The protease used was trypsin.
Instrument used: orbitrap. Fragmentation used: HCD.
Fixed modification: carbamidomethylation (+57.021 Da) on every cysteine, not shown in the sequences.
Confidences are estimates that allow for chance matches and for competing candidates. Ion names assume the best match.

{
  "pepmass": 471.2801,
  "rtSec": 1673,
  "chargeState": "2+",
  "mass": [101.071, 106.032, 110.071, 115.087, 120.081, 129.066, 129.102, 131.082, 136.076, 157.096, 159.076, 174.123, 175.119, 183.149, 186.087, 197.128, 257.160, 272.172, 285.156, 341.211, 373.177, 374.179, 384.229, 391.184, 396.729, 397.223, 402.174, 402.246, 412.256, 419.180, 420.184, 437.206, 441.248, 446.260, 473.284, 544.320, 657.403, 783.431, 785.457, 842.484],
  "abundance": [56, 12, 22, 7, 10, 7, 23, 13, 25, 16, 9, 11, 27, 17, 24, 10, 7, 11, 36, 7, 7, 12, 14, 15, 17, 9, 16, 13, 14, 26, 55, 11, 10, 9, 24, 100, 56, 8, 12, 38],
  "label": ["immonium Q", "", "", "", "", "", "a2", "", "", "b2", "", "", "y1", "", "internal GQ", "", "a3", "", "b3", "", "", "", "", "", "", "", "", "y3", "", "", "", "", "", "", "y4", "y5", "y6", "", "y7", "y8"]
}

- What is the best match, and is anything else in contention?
  VGQIAANIR
Chance of being right: 99%
Other contenders: n/a

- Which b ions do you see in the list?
  b2 and b3.

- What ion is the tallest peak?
  The ion observed at m/z 544.320 is y5. It represents the last 5 residues (AANIR), charge 1+.

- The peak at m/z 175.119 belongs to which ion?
  What appears at m/z 175.119 is y1, namely the last residue (R), charge 1+.